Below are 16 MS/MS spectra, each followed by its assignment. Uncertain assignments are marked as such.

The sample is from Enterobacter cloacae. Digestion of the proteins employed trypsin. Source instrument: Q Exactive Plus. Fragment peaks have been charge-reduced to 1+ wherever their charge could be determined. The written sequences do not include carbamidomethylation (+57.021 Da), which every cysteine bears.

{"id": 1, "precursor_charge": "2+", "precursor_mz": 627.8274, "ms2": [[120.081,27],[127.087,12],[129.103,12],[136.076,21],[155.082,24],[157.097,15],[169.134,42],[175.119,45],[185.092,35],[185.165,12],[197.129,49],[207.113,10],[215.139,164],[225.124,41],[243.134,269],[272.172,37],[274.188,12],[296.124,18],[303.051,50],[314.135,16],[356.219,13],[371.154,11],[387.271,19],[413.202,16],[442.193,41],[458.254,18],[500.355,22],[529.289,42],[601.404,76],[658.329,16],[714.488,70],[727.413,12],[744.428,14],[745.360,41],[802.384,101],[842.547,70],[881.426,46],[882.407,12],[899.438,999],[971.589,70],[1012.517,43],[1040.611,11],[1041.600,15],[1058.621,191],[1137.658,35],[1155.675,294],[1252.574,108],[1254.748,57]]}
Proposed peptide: ELIPGSEAWPR - almost certain
Precursor mass error: -0.2 ppm | Intensity explained: 58% | Bond coverage: 9 of 10 | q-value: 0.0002 | Order taken from the database: E1-L2
Matched peaks: 127.087 is internal-PG-CO; 155.082 is internal-PG; 175.119 is y(1); 215.139 is a(2); 225.124 is b(2)-H2O; 243.134 is b(2); 272.172 is y(2); 356.219 is b(3); 371.154 is internal-PGSE; 442.193 is internal-PGSEA; 458.254 is y(3); 529.289 is y(4); 658.329 is y(5); 745.360 is y(6); 802.384 is y(7); 881.426 is y(8)-H2O; 882.407 is y(8)-NH3; 899.438 is y(8); 1012.517 is y(9)

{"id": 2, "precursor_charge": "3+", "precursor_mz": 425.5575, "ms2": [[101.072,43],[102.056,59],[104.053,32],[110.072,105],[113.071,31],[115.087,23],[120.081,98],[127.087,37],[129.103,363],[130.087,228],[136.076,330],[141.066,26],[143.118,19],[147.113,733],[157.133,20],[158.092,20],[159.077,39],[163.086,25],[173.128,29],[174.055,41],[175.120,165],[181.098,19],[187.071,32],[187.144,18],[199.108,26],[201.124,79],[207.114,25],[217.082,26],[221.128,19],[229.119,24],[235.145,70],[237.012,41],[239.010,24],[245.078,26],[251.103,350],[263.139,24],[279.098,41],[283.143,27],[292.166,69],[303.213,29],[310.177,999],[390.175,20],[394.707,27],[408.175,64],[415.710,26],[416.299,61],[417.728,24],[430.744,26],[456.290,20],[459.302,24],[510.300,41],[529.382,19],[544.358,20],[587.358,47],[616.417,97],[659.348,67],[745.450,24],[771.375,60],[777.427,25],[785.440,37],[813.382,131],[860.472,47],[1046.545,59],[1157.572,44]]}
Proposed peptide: VEGEDESIIKR - highly likely
Precursor mass error: -0.6 ppm | Intensity explained: 14% | Bond coverage: 8 of 10 | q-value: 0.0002 | Order taken from the database: V1-E2, G3-E4
Matched peaks: 102.056 is imm(E); 158.092 is y(1)-NH3; 175.120 is y(1); 201.124 is a(2); 229.119 is b(2); 303.213 is y(2); 416.299 is y(3); 430.744 is y(7)++; 529.382 is y(4); 616.417 is y(5); 745.450 is y(6); 860.472 is y(7); 1046.545 is y(9); 1157.572 is y(10)-H2O

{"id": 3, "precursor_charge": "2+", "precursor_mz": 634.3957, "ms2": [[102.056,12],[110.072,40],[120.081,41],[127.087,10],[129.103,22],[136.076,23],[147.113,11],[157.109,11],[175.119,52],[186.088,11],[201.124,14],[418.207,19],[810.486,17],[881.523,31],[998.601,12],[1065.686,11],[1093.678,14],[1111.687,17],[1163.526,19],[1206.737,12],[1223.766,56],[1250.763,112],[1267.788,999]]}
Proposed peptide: RITGTPLAALVR - highly likely
Precursor mass error: -0.3 ppm | Intensity explained: 74% | Bond coverage: 5 of 11 | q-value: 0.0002 | Order taken from the database: T3-A8, L10-V11
Matched peaks: 157.109 is y(1)-H2O; 175.119 is y(1); 810.486 is b(8); 881.523 is b(9); 998.601 is y(10); 1065.686 is a(11); 1093.678 is b(11); 1111.687 is y(11); 1267.788 is parent

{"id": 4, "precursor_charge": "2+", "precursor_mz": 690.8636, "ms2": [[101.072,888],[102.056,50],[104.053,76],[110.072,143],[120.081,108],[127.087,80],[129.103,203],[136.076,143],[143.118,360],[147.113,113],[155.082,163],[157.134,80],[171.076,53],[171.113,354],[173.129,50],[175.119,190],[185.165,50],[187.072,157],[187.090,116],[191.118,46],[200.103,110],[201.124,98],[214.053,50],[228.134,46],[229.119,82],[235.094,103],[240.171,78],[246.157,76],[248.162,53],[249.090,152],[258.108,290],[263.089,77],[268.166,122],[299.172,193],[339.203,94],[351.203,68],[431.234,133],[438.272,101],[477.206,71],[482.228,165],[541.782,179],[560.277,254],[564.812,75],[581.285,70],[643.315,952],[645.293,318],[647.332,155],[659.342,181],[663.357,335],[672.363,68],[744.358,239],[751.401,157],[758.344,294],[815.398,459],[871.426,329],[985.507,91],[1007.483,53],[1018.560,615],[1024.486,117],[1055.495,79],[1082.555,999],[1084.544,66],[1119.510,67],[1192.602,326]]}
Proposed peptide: VAQPGIAVYSM[Oxidation]TK - almost certain
Precursor mass error: +0.5 ppm | Intensity explained: 52% | Bond coverage: 9 of 12 | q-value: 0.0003 | Order taken from the database: V1-A2, G5-I6, S10-M11
Matched peaks: 101.072 is imm(Q); 104.053 is imm(M); 129.103 is y(1)-H2O; 136.076 is imm(Y); 143.118 is a(2); 147.113 is y(1); 171.113 is b(2); 248.162 is y(2); 268.166 is internal-PGI; 299.172 is b(3); 339.203 is internal-PGIA; 438.272 is internal-PGIAV; 482.228 is y(4); 541.782 is y(10)++; 645.293 is y(5); 744.358 is y(6); 751.401 is y(7)-CH4SO; 815.398 is y(7); 985.507 is y(9); 1018.560 is y(10)-CH4SO; 1082.555 is y(10); 1192.602 is y(11)-H2O

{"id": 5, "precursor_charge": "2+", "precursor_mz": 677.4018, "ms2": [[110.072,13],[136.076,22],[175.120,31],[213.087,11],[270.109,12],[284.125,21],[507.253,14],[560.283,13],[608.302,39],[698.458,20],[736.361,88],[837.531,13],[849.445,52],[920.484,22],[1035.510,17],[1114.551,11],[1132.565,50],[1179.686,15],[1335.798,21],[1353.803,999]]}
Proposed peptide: SANQVRPVILTR - about even
Matched peaks: 175.120 is y(1); 698.458 is y(6); 736.361 is b(7)-NH3; 837.531 is y(7)-NH3; 1179.686 is b(11); 1353.803 is parent

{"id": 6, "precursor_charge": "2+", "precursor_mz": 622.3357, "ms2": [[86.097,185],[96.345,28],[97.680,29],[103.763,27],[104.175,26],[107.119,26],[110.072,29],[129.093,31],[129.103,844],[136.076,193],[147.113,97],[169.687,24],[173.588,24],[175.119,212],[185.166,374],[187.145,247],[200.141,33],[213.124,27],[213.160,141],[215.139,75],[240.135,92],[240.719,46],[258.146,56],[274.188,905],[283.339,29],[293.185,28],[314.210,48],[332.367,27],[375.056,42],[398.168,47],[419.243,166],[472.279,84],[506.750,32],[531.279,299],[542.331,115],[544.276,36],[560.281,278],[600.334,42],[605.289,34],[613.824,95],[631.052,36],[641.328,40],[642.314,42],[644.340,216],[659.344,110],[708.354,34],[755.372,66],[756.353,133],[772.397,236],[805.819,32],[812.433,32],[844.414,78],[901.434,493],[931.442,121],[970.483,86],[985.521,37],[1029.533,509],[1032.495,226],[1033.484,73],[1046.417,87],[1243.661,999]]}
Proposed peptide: TLKEQGTPDVR - almost certain
Precursor mass error: +0.0 ppm | Intensity explained: 51% | Bond coverage: 6 of 10 | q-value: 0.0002 | Order taken from the database: T1-L2, G6-D9
Matched peaks: 86.097 is imm(L/I); 175.119 is y(1); 187.145 is a(2); 215.139 is b(2); 274.188 is y(2); 472.279 is b(4); 506.750 is y(9)-NH3++; 600.334 is b(5); 613.824 is parent-NH3++; 644.340 is y(6); 755.372 is y(7)-NH3; 772.397 is y(7); 901.434 is y(8); 970.483 is b(9); 1029.533 is y(9); 1243.661 is parent

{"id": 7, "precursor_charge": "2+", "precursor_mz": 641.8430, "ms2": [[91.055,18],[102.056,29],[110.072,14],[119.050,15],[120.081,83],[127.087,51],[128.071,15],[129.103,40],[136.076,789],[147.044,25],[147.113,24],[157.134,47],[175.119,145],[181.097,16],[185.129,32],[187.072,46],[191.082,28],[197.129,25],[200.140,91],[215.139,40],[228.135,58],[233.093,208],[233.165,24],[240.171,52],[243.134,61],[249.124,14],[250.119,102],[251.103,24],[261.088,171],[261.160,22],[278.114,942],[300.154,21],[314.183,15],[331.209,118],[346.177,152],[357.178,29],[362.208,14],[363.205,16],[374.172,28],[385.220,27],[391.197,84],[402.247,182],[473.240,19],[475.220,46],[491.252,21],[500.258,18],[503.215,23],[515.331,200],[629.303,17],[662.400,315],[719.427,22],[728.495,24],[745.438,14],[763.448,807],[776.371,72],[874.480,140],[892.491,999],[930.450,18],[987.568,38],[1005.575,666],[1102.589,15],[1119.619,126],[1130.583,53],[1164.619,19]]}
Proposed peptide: YNIETFLAGVR - almost certain
Precursor mass error: -0.2 ppm | Intensity explained: 86% | Bond coverage: 9 of 10 | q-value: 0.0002 | Order taken from the database: G9-V10
Matched peaks: 102.056 is imm(E); 120.081 is imm(F); 136.076 is imm(Y); 157.134 is internal-LA-CO; 175.119 is y(1); 185.129 is internal-LA; 200.140 is internal-NI-CO; 215.139 is internal-IE-CO; 228.135 is internal-NI; 233.165 is internal-FL-CO; 243.134 is internal-IE; 249.124 is internal-TF; 250.119 is a(2); 261.088 is b(2)-NH3; 261.160 is internal-FL; 278.114 is b(2); 314.183 is y(3)-NH3; 331.209 is y(3); 357.178 is internal-NIE; 362.208 is internal-TFL; 363.205 is a(3); 374.172 is b(3)-NH3; 385.220 is y(4)-NH3; 391.197 is b(3); 402.247 is y(4); 491.252 is internal-IETF; 503.215 is b(4)-NH3; 515.331 is y(5); 662.400 is y(6); 745.438 is y(7)-H2O; 763.448 is y(7); 874.480 is y(8)-H2O; 892.491 is y(8); 987.568 is y(9)-H2O; 1005.575 is y(9); 1102.589 is y(10)-NH3; 1119.619 is y(10)

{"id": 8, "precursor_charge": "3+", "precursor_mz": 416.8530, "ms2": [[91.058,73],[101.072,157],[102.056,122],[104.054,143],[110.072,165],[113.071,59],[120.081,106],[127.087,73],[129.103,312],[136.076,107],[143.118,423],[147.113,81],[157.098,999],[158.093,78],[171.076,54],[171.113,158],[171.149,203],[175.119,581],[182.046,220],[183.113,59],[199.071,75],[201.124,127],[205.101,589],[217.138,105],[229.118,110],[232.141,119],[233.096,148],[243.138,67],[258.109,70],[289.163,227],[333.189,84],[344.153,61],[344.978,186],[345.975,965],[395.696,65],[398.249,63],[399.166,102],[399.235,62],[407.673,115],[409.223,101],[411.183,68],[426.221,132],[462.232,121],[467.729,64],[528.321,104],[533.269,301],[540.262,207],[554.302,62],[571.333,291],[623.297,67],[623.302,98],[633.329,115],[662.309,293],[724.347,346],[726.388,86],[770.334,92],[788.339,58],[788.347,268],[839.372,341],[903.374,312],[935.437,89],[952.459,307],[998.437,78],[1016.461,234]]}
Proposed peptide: TMLDTM[Oxidation]NHGGR - almost certain
Precursor mass error: -1.2 ppm | Intensity explained: 38% | Bond coverage: 9 of 10 | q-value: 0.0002 | Order taken from the database: T1-M2
Matched peaks: 104.054 is imm(M); 110.072 is imm(H); 158.093 is y(1)-NH3; 175.119 is y(1); 205.101 is a(2); 232.141 is y(2); 233.096 is b(2); 289.163 is y(3); 344.153 is y(6)++; 411.183 is parent-NH3+++; 426.221 is y(4); 540.262 is y(5); 623.302 is y(6)-CH4SO; 724.347 is y(7)-CH4SO; 770.334 is y(7)-H2O; 788.347 is y(7); 839.372 is y(8)-CH4SO; 903.374 is y(8); 952.459 is y(9)-CH4SO; 1016.461 is y(9)

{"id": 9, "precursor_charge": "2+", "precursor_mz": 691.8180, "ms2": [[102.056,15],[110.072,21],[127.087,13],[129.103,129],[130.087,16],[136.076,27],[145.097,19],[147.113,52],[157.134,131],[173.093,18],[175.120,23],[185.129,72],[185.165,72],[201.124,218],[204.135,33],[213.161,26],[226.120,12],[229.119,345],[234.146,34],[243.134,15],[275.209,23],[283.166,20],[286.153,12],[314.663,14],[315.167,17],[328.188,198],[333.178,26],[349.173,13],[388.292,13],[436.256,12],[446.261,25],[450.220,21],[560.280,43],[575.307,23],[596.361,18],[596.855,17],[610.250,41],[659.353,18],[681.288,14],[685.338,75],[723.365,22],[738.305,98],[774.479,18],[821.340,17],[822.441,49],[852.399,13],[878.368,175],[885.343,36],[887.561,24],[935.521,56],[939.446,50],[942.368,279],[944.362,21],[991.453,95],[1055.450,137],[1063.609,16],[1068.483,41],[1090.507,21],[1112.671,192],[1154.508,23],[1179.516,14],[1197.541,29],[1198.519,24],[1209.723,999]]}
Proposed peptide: DIVIGM[Oxidation]GACTDSK - almost certain
Precursor mass error: -0.2 ppm | Intensity explained: 43% | Bond coverage: 11 of 12 | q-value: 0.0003 | Order taken from the database: D1-I2
Matched peaks: 129.103 is y(1)-H2O; 130.087 is y(1)-NH3; 147.113 is y(1); 201.124 is a(2); 229.119 is b(2); 234.146 is y(2); 328.188 is b(3); 349.173 is y(3); 450.220 is y(4); 610.250 is y(5); 681.288 is y(6); 738.305 is y(7); 878.368 is y(9)-CH4SO; 885.343 is y(8); 942.368 is y(9); 991.453 is y(10)-CH4SO; 1055.450 is y(10)

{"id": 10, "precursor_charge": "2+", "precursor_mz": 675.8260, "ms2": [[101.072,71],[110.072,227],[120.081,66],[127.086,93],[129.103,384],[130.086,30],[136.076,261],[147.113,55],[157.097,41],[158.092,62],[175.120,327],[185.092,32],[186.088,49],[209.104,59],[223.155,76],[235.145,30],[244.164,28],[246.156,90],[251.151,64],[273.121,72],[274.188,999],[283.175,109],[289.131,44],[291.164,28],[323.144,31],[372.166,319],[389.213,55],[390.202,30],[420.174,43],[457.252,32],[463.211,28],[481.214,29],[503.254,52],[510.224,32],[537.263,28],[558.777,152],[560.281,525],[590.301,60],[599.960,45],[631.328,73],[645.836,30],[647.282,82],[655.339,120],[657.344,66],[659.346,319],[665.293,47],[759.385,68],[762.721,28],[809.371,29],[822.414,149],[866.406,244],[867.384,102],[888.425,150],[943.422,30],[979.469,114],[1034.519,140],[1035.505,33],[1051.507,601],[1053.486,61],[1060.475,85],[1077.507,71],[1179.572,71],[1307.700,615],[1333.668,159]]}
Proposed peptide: YAHIGTGNFNEK - almost certain
Precursor mass error: +0.8 ppm | Intensity explained: 24% | Bond coverage: 7 of 11 | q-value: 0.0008 | Order taken from the database: Y1-A2, T6-N8, N10-E11
Matched peaks: 110.072 is imm(H); 120.081 is imm(F); 129.103 is y(1)-H2O; 130.086 is y(1)-NH3; 136.076 is imm(Y); 147.113 is y(1); 372.166 is b(3); 390.202 is y(3); 537.263 is y(4); 558.777 is y(10)++; 809.371 is y(7); 866.406 is y(8); 979.469 is y(9)

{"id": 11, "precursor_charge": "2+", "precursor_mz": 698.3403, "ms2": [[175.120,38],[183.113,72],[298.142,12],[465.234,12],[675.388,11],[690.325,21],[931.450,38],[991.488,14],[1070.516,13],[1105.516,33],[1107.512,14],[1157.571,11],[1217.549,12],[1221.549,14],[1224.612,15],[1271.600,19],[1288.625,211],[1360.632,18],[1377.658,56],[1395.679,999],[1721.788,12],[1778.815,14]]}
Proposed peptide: GNHRPSELSGGER - highly likely
Precursor mass error: +0.7 ppm | Intensity explained: 67% | Bond coverage: 3 of 12 | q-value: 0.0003 | Order taken from the database: G1-N2, H3-R4, P5-E12
Matched peaks: 175.120 is y(1); 465.234 is b(4); 931.450 is y(9); 1070.516 is y(10)-NH3; 1224.612 is y(11); 1395.679 is parent

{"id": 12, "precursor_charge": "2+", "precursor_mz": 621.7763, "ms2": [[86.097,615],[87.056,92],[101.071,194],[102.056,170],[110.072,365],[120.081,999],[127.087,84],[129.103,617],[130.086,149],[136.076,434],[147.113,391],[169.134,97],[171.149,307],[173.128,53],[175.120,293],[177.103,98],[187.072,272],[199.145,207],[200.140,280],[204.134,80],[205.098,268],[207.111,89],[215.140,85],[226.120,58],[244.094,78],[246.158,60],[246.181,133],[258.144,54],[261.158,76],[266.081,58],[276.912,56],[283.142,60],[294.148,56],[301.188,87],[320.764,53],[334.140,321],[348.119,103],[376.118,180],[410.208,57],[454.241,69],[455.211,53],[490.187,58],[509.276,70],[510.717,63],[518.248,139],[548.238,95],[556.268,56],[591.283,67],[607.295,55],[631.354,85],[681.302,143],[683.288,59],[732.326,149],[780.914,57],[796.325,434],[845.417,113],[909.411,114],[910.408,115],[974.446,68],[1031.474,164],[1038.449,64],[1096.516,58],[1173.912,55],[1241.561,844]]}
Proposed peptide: FGELDYSHM[Oxidation]K - almost certain
Precursor mass error: -0.5 ppm | Intensity explained: 59% | Bond coverage: 8 of 9 | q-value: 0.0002 | Order taken from the database: S7-H8
Matched peaks: 86.097 is imm(L/I); 102.056 is imm(E); 110.072 is imm(H); 120.081 is imm(F); 129.103 is y(1)-H2O; 130.086 is y(1)-NH3; 136.076 is imm(Y); 147.113 is y(1); 177.103 is a(2); 187.072 is internal-GE; 205.098 is b(2); 294.148 is y(2); 334.140 is b(3); 454.241 is y(4)-CH4SO; 455.211 is y(7)++; 510.717 is y(8)-H2O++; 518.248 is y(4); 548.238 is y(9)++; 681.302 is y(5); 732.326 is y(6)-CH4SO; 796.325 is y(6); 845.417 is y(7)-CH4SO; 909.411 is y(7); 910.408 is y(7) M+1; 1031.474 is y(9)-CH4SO; 1038.449 is y(8)

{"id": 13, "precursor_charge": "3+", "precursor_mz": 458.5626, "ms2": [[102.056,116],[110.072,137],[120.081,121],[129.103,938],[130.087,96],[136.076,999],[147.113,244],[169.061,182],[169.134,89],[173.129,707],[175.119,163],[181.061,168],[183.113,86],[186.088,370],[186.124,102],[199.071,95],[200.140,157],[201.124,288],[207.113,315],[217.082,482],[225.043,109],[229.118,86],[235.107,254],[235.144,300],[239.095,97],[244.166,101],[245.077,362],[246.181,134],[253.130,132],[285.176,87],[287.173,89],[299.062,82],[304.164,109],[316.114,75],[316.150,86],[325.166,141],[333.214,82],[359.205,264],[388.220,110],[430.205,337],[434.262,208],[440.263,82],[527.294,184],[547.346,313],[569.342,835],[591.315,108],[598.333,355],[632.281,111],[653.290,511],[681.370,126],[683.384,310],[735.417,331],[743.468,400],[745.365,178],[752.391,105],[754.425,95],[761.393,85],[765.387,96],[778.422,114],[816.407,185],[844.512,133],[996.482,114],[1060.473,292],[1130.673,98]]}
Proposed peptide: ISLDEAM[Oxidation]ASGHVK - almost certain
Precursor mass error: +0.2 ppm | Intensity explained: 31% | Bond coverage: 9 of 12 | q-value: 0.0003 | Order taken from the database: I1-S2, D4-E5, G10-H11
Matched peaks: 102.056 is imm(E); 110.072 is imm(H); 129.103 is y(1)-H2O; 130.087 is y(1)-NH3; 147.113 is y(1); 173.129 is a(2); 183.113 is b(2)-H2O; 201.124 is b(2); 246.181 is y(2); 316.114 is internal-DEA; 316.150 is internal-SLD; 440.263 is y(4); 527.294 is y(5); 598.333 is y(6); 681.370 is y(7)-CH4SO; 745.365 is y(7); 816.407 is y(8); 996.482 is y(10)-CH4SO; 1060.473 is y(10)

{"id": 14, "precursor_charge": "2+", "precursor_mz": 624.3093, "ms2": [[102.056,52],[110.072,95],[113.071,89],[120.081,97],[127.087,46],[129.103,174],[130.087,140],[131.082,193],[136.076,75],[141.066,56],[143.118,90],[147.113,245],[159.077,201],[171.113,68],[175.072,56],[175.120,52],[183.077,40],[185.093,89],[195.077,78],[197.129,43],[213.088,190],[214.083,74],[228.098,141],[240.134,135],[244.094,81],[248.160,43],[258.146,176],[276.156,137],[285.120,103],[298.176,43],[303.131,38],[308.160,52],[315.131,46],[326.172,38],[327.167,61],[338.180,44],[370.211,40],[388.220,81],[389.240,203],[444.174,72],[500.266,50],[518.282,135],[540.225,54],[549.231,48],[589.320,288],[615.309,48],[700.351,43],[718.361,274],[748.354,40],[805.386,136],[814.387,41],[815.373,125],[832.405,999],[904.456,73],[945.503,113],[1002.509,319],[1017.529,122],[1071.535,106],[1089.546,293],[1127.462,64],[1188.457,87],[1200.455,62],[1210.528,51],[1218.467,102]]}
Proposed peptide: ASSGLNEAEIEK - almost certain
Precursor mass error: -0.1 ppm | Intensity explained: 66% | Bond coverage: 10 of 11 | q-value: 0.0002 | Order taken from the database: A1-S2
Matched peaks: 102.056 is imm(E); 129.103 is y(1)-H2O; 130.087 is y(1)-NH3; 131.082 is a(2); 141.066 is b(2)-H2O; 143.118 is internal-GL-CO; 147.113 is y(1); 159.077 is b(2); 171.113 is internal-GL; 175.072 is internal-SS; 228.098 is b(3)-H2O; 244.094 is internal-NE; 258.146 is y(2)-H2O; 276.156 is y(2); 285.120 is b(4)-H2O; 303.131 is b(4); 315.131 is internal-NEA; 389.240 is y(3); 444.174 is internal-NEAE; 518.282 is y(4); 589.320 is y(5); 615.309 is parent-H2O++; 700.351 is y(6)-H2O; 718.361 is y(6); 815.373 is y(7)-NH3; 832.405 is y(7); 1002.509 is y(9); 1071.535 is y(10)-H2O; 1089.546 is y(10)

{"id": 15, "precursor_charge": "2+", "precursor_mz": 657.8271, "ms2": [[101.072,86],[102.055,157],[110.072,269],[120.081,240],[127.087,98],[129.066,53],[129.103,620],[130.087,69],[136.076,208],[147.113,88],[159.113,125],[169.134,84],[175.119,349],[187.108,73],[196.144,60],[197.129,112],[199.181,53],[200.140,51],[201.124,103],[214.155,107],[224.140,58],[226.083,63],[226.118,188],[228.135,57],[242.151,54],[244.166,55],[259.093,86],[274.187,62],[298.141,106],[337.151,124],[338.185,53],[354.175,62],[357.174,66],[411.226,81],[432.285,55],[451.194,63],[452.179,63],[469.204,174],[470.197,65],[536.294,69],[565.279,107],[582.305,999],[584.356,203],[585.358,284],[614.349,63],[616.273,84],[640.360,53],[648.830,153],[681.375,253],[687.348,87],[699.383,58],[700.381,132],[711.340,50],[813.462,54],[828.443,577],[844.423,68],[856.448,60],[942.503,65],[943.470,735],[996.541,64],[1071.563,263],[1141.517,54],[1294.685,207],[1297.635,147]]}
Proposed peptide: ENKDFVPYFR - almost certain
Precursor mass error: -0.6 ppm | Intensity explained: 49% | Bond coverage: 6 of 9 | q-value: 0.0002 | Order taken from the database: E1-N2, P7-F9
Matched peaks: 102.055 is a(1); 120.081 is imm(F); 136.076 is imm(Y); 169.134 is internal-VP-CO; 175.119 is y(1); 197.129 is internal-VP; 226.083 is b(2)-H2O; 354.175 is b(3)-H2O; 469.204 is b(4)-H2O; 565.279 is y(4)-NH3; 582.305 is y(4); 616.273 is b(5)-H2O; 648.830 is parent-H2O++; 681.375 is y(5); 828.443 is y(6); 943.470 is y(7); 1071.563 is y(8)

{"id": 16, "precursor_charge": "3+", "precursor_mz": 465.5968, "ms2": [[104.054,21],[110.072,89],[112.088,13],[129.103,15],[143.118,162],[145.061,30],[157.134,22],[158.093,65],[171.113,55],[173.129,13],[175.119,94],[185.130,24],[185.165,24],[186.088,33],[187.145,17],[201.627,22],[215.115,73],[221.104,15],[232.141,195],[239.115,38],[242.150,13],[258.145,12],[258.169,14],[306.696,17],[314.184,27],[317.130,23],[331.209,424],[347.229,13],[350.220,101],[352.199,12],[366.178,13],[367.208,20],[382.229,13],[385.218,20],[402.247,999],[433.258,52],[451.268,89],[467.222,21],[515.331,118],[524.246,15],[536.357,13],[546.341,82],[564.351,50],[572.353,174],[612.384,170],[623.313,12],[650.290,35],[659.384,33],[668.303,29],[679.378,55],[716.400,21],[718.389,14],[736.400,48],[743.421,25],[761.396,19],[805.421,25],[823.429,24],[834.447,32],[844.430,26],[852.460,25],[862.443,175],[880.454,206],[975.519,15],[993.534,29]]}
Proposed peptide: no reliable match